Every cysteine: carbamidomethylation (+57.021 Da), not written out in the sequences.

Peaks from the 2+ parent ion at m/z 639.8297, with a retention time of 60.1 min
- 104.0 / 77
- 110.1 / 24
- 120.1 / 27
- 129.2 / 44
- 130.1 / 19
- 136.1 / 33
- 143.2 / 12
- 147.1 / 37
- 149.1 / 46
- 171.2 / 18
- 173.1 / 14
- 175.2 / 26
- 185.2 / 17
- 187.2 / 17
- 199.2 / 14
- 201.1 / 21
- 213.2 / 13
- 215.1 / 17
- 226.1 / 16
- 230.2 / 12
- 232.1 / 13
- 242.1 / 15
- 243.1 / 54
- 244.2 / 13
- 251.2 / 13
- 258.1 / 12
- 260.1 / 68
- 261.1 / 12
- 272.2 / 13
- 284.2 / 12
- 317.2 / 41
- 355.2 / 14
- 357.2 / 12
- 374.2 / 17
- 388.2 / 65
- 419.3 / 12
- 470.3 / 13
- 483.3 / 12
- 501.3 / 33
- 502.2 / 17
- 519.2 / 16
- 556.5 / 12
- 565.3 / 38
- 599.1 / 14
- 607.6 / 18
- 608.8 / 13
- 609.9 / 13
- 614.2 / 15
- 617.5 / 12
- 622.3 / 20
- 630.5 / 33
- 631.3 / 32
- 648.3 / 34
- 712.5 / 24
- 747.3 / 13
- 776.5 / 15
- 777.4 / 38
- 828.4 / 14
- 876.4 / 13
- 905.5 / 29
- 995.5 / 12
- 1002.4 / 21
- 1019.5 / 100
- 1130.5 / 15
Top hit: MQNQEFIAGLK
Confidence: almost certain
Next best: none
Mods: none
Formula: C56H91N15O17S
Calculated monoisotopic mass: 1277.6438 Da
Explained intensity: 48%
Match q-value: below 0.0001
Measured neutral mass: 1277.645 Da
Marked peaks: 1019.5 (y9), 260.1 (y2), 388.2 (y4), 243.1 (b2-NH3 or y2-NH3), 129.2 (y1-H2O), 317.2 (y3), 777.4 (y7), 147.1 (y1), 648.3 (y6), 630.5 (prec-H2O++), 501.3 (y5), 905.5 (y8), 120.1 (imm F), 1002.4 (b9-NH3), 502.2 (b4), 374.2 (b3), 242.1 (y2-H2O or b2-H2O), 1130.5 (y10-NH3), 614.2 (b5-NH3), 232.1 (a2), 251.2 (y5++), 357.2 (b3-NH3)

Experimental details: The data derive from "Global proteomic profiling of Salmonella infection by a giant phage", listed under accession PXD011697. Sample from Salmonella phage SPN3US. Recorded for this sample: material: cells; medium: M9CA medium with glucose. The digestion used trypsin. Mass spectrometer: Orbitrap Fusion Lumos. Fragments were measured at unit resolution, so match them within 0.5 m/z.